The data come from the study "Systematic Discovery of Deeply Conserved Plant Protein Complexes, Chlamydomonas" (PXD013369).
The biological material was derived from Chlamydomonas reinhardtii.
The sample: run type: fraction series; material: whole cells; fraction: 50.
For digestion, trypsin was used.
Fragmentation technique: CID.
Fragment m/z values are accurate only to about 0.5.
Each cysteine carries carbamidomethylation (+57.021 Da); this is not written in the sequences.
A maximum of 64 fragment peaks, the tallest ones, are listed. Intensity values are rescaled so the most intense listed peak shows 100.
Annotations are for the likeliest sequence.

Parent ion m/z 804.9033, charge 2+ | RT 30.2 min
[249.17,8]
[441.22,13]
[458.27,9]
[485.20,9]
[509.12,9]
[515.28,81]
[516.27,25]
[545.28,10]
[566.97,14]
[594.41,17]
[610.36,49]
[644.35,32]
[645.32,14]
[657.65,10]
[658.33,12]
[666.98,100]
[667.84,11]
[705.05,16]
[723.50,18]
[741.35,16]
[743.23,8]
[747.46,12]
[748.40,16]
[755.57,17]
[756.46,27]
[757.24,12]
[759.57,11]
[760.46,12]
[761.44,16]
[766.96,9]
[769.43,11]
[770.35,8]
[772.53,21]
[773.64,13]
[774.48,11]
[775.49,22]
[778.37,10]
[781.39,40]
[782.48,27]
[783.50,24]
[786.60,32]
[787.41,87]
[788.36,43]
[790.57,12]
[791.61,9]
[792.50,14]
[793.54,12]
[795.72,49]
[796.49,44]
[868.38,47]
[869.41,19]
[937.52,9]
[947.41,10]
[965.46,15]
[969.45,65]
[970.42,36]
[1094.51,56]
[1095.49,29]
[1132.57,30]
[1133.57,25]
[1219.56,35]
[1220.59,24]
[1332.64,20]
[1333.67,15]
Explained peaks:
249.17 a2
485.20 y9²⁺
515.28 y5
516.27 y5 iso1
566.97 y10²⁺
610.36 y11²⁺
644.35 y6
645.32 y6 iso1
666.98 y12²⁺
723.50 y13²⁺ or b6-H2O
741.35 b6
781.39 y7
795.72 precursor-H2O²⁺
868.38 y8
869.41 y8 iso1
937.52 a8
947.41 b8-H2O
965.46 b8
969.45 y9
970.42 y9 iso1
1094.51 b9
1095.49 b9 iso1
1132.57 y10
1133.57 y10 iso1
1219.56 y11
1220.59 y11 iso1
1332.64 y12
1333.67 y12 iso1
First choice: YILSYTSHEPATAR
Certainty: firm, 99%
Elemental formula: C72H109N19O23
Theoretical neutral mass: 1607.7944 Da
Precursor error: -1.4 ppm
Bonds covered: 8 of 13
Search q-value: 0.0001
From protein: Eukaryotic translation initiation factor 3 subunit B (CHLRE_03g190100v5, A8IRV6)
Location: 273-286
Measured neutral mass: 1607.792 Da